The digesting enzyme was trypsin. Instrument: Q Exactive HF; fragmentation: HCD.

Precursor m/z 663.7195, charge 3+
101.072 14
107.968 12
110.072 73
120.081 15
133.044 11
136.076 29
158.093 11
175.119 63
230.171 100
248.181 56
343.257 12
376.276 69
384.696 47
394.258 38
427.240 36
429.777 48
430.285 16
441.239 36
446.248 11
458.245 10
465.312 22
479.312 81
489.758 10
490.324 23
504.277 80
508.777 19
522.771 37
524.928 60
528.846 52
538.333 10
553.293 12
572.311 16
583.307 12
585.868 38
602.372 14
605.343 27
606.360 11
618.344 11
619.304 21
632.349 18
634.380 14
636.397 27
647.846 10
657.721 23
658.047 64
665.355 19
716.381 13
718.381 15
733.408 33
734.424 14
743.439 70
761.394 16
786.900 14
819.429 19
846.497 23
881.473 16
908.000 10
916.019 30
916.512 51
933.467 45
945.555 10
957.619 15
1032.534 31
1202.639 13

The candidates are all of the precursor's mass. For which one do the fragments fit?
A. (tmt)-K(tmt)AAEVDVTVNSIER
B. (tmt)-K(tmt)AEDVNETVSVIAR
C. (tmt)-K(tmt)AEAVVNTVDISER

C, that is, (tmt)-K(tmt)AEAVVNTVDISER. Matching b and y ions: 8 for A, 4 for B and 16 for C.

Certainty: 99%
Peak identities: 175.119 y1 | 504.277 y4 | 619.304 y5 | 718.381 y6 | 819.429 y7 | 933.467 y8 | 1032.534 y9 | 1202.639 y11 | 394.258 b3 2+ | 429.777 b4 2+ | 957.619 b5 | 479.312 b5 2+ | 528.846 b6 2+ | 585.868 b7 2+ | 636.397 b8 2+ | 743.439 b10 2+ | 158.093 y1-NH3 | 657.721 precursor-H2O 3+ | 658.047 precursor-NH3 3+ | 230.171 cleaved tag